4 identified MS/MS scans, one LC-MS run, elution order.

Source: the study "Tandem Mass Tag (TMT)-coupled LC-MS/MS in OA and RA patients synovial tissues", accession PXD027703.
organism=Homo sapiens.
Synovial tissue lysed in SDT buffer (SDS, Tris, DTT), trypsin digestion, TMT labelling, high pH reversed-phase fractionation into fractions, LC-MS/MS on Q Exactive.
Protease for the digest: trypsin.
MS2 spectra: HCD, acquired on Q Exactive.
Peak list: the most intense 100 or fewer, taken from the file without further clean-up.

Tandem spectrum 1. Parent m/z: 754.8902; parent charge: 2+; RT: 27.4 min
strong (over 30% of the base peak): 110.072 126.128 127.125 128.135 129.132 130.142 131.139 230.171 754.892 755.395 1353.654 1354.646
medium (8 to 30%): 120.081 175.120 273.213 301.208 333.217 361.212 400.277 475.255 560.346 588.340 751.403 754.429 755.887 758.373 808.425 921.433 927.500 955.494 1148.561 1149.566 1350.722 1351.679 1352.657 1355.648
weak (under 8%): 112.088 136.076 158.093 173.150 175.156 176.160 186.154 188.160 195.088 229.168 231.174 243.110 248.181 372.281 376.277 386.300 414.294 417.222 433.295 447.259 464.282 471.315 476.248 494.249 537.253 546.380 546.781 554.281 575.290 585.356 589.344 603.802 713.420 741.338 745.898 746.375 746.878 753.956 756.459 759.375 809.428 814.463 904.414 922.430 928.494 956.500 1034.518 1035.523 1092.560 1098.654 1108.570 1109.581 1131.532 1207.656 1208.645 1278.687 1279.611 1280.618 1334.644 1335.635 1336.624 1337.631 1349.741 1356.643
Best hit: [+229.1629]-MNLYGFHGGQR 99%
What each peak is: reporter ion at 127.125 | reporter ion at 126.128 | reporter ion at 128.135 | cleaved tag at 230.171 | reporter ion at 130.142 | reporter ion at 131.139 | reporter ion at 129.132 | parent²⁺ at 754.892 | parent²⁺ 13C at 755.395 | immonium H at 110.072 | b2 at 475.255 | b5 at 808.425 | y1 at 175.120 | b6 at 955.494 | b3 at 588.340 | b1 at 361.212 | a1 at 333.217 | y8 at 921.433 | a3 at 560.346 | y10 at 1148.561 | immonium F at 120.081 | b4 at 751.403 | y7 at 758.373 | a6 at 927.500 | y10 13C at 1149.566 | y4 at 417.222 | y5-NH3 at 537.253 | b5 13C at 809.428 | parent-NH3²⁺ at 746.375 | cleaved tag 13C at 231.174 | y9 at 1034.518 | b6 13C at 956.500 | parent-NH3²⁺ 13C at 746.878 | y5 at 554.281 | internal HG at 195.088 | y8 13C at 922.430 | a2 at 447.259 | y1-NH3 at 158.093 | b10 at 1334.644 | immonium R-NH3 at 112.088 | b8²⁺ at 575.290 | y10-NH3 at 1131.532 | b3 13C at 589.344 | y7 13C at 759.375 | b7 at 1092.560 | y9 13C at 1035.523 | y7-NH3 at 741.338 | y8-NH3 at 904.414 | immonium Y at 136.076 | b7²⁺ at 546.781 | b9²⁺ at 603.802 | internal GGQ at 243.110

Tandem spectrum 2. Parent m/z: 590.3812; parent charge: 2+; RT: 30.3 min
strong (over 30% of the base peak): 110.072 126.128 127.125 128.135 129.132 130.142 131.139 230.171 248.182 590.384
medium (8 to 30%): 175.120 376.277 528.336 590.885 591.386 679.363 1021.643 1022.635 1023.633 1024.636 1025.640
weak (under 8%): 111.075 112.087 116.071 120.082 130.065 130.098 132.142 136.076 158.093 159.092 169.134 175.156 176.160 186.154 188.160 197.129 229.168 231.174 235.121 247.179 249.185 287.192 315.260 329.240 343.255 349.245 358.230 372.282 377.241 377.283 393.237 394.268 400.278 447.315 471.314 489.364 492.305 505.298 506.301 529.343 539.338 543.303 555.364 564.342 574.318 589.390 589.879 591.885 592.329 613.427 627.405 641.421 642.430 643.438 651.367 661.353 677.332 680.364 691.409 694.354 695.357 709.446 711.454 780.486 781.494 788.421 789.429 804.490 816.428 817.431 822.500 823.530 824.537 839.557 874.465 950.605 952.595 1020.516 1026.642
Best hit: [+229.1629]-GIAGLYK[+229.1629] 90%
What each peak is: reporter ion at 130.142 | reporter ion at 131.139 | reporter ion at 129.132 | cleaved tag at 230.171 | reporter ion at 128.135 | reporter ion at 126.128 | reporter ion at 127.125 | parent²⁺ at 590.384 | parent²⁺ 13C at 590.885 | parent²⁺ 13C2 at 591.386 | y1 at 376.277 | b4 at 528.336 | y2 at 539.338 | b5 at 641.421 | b2 at 400.278 | parent²⁺ 13C3 at 591.885 | a2 at 372.282 | immonium Y at 136.076 | b1 at 287.192 | b3 at 471.314 | y5 at 780.486 | cleaved tag 13C at 231.174 | y4 at 709.446 | reporter ion 13C at 132.142 | b6 at 804.490 | a5 at 613.427 | y5 13C at 781.494 | b5 13C at 642.430 | b4 13C at 529.343 | y1 13C at 377.283

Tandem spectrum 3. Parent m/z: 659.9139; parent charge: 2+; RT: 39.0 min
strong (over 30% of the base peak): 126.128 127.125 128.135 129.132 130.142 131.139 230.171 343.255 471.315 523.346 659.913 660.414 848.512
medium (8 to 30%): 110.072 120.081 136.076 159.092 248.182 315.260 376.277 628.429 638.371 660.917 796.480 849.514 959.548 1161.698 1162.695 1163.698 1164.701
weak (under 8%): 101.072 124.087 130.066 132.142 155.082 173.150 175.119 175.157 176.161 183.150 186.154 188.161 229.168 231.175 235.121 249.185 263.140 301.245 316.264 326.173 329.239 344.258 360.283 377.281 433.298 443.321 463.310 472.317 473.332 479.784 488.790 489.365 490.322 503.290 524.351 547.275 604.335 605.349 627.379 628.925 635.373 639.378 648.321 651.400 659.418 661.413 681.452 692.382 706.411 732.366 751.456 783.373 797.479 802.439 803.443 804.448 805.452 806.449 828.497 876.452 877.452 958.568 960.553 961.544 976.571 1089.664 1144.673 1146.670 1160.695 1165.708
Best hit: [+229.1629]-LQPLDFK[+229.1629] 99%
What each peak is: cleaved tag at 230.171 | reporter ion at 126.128 | reporter ion at 131.139 | reporter ion at 128.135 | reporter ion at 130.142 | reporter ion at 129.132 | reporter ion at 127.125 | parent²⁺ at 659.913 | b1 at 343.255 | y5 at 848.512 | y2 at 523.346 | b2 at 471.315 | parent²⁺ 13C at 660.414 | a1 at 315.260 | y1 at 376.277 | b5 at 796.480 | y5 13C at 849.514 | immonium F at 120.081 | parent²⁺ 13C2 at 660.917 | y3 at 638.371 | y6-NH3 at 959.548 | y2 13C at 524.351 | a2 at 443.321 | cleaved tag 13C at 231.175 | b5 13C at 797.479 | b1 13C at 344.258 | b2 13C at 472.317 | y6 at 976.571 | y1 13C at 377.281 | y4 at 751.456 | y6-H2O at 958.568 | parent²⁺ 13C3 at 661.413 | immonium Q at 101.072 | y6-NH3 13C at 960.553 | parent-NH3²⁺ at 651.400 | reporter ion 13C at 132.142 | a1 13C at 316.264 | b4 at 681.452 | y3 13C at 639.378 | y6²⁺ at 488.790 | internal PLD at 326.173 | y6-H2O²⁺ at 479.784

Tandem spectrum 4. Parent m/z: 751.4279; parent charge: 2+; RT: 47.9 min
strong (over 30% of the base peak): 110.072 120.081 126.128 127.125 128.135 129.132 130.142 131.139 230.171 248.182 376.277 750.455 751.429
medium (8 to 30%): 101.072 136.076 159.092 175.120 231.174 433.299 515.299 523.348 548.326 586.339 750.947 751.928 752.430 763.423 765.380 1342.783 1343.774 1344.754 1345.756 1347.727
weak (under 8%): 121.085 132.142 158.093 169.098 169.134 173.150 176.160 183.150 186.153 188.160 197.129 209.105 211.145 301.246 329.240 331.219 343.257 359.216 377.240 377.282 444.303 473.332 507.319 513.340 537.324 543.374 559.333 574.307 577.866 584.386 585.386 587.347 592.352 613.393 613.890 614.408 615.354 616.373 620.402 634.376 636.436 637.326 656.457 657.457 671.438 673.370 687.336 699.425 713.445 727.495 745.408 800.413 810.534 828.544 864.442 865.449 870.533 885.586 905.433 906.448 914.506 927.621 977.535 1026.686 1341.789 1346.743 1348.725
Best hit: [+229.1629]-ETVWC[+57.0215]LPVLR 90%
What each peak is: reporter ion at 126.128 | reporter ion at 130.142 | reporter ion at 131.139 | cleaved tag at 230.171 | reporter ion at 128.135 | reporter ion at 127.125 | reporter ion at 129.132 | parent²⁺ at 751.429 | parent²⁺ 13C at 751.928 | y1 at 175.120 | immonium W at 159.092 | parent²⁺ 13C2 at 752.430 | cleaved tag 13C at 231.174 | a1 at 331.219 | b5 at 905.433 | b3 at 559.333 | b1 at 359.216 | y1-NH3 at 158.093 | reporter ion 13C at 132.142 | b4 at 745.408